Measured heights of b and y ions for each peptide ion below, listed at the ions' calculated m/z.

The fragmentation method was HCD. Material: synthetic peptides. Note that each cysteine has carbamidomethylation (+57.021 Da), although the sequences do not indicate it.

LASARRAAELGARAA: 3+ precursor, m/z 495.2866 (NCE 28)
161.0921 10 y(2)
185.1284 100 b(2)
272.1605 39 b(3)
328.2036 11 b(6) 2+
343.1976 7 b(4)
388.2303 6 y(4)
445.2518 14 y(5)
463.7620 18 b(9) 2+
493.2805 6 y(10) 2+
520.3040 5 b(10) 2+
548.8147 4 b(11) 2+
558.3358 17 y(6)
584.3333 7 b(12) 2+
687.3784 8 y(7)

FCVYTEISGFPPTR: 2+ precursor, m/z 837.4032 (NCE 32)
308.1064 77 b(2)
407.1747 31 b(3)
470.2722 84 y(4)
674.3621 31 y(6)
761.3940 69 y(7)
874.4781 37 y(8)
1003.5208 22 y(9)
1104.5684 63 y(10)
1267.6317 100 y(11)
1366.7002 44 y(12)

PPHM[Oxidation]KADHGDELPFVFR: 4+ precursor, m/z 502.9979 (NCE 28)
175.1190 7 y(1)
195.1128 1 b(2)
322.1874 17 y(2)
333.1921 76 y(5) 2+
368.1627 8 b(10) 3+
411.1769 24 b(11) 3+
421.2558 47 y(3)
448.8716 8 b(12) 3+
465.7162 3 b(8) 2+
494.2269 1 b(9) 2+
551.7404 14 b(10) 2+
568.3242 53 y(4)
616.2617 100 b(11) 2+
665.3770 78 y(5)
672.8037 94 b(12) 2+
721.3301 2 b(13) 2+
793.3661 2 b(7)
794.8643 8 b(14) 2+

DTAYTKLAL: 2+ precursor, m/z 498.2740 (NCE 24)
132.1019 100 y(1)
203.1390 21 y(2)
217.0819 48 b(2)
288.1190 23 b(3)
390.2367 6 y(7) 2+
432.7267 18 b(8) 2+
444.3181 8 y(4)
451.1823 12 b(4)
545.3657 63 y(5)
680.3250 6 b(6)
708.4291 77 y(6)
779.4662 78 y(7)
793.4091 19 b(7)
864.4462 48 b(8)

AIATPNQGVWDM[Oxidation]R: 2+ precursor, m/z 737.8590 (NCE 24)
175.1190 2 y(1)
185.1284 26 b(2)
256.1656 25 b(3)
322.1544 14 y(2)
357.2133 36 b(4)
437.1813 7 y(3)
454.2082 1 y(7) 2+
454.2660 1 b(5)
511.2296 2 y(8) 2+
559.7560 100 y(9) 2+
568.3090 1 b(6)
610.2798 52 y(10) 2+
623.2606 19 y(4)
645.7984 11 y(11) 2+
696.3675 3 b(7)
702.3405 1 y(12) 2+
722.3290 3 y(5)
753.3890 1 b(8)
779.3505 14 y(6)
852.4574 3 b(9)
907.4091 4 y(7)
1021.4520 4 y(8)
1038.5367 1 b(10)
1118.5048 76 y(9)
1153.5636 1 b(11)
1219.5525 9 y(10)
1290.5896 10 y(11)
1300.5990 1 b(12)

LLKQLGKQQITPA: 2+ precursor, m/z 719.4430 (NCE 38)
187.1077 100 y(2)
227.1754 7 b(2)
288.1554 16 y(3)
355.2704 2 b(3)
455.2976 1 b(8) 2+
483.3289 16 b(4)
519.3269 3 b(9) 2+
596.4130 6 b(5)
653.4344 2 b(6)
781.5294 2 b(7)
842.4730 2 y(8)
909.5880 3 b(8)
1037.6466 4 b(9)
1251.7783 2 b(11)

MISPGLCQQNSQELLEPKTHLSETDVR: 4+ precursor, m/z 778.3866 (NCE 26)
175.1190 4 y(1)
245.1318 50 b(2)
274.1874 100 y(2)
332.1638 49 b(3)
389.2143 1 y(3)
410.2140 2 y(7) 2+
478.7434 1 y(8) 2+
486.2381 4 b(5)
490.2620 4 y(4)
508.9387 2 y(13) 3+
529.2673 2 y(9) 2+
546.6334 5 y(14) 3+
589.6476 3 y(15) 3+
593.3148 2 y(10) 2+
599.3221 10 b(6)
619.3046 4 y(5)
632.3338 3 y(16) 3+
641.8411 50 y(11) 2+
661.3445 4 y(17) 3+
699.3588 5 y(18) 3+
706.3366 34 y(6)
742.0450 3 y(19) 3+
759.3528 4 b(7)
762.9045 35 y(13) 2+
784.7312 4 y(20) 3+
819.4465 30 y(14) 2+
838.0747 15 y(21) 3+
875.7694 2 y(22) 3+
883.9678 27 y(15) 2+
887.4114 2 b(8)
894.7766 6 y(23) 3+
927.1275 62 y(24) 3+
946.4530 2 b(25) 3+
947.9971 9 y(16) 2+
956.1382 40 y(25) 3+
956.4796 54 y(8)
991.5131 6 y(17) 2+
1015.4700 2 b(9)
1048.5345 7 y(18) 2+
1057.5272 2 y(9)
1112.5638 4 y(19) 2+
1129.5128 1 b(10)
1176.5931 2 y(20) 2+
1216.5449 1 b(11)
1256.6084 3 y(21) 2+
1282.6750 4 y(11)
1411.7175 1 y(12)

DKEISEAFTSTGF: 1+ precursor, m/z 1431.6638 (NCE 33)
166.0863 4 y(1)
223.1077 9 y(2)
244.1292 45 b(2)
324.1554 17 y(3)
373.1718 100 b(3)
411.1874 12 y(4)
486.2558 72 b(4)
512.2351 29 y(5)
573.2878 35 b(5)
659.3035 15 y(6)
702.3304 52 b(6)
730.3406 7 y(7)
773.3676 85 b(7)
859.3832 4 y(8)
920.4360 67 b(8)
1021.4836 37 b(9)
1108.5157 17 b(10)
1209.5634 10 b(11)
1266.5848 5 b(12)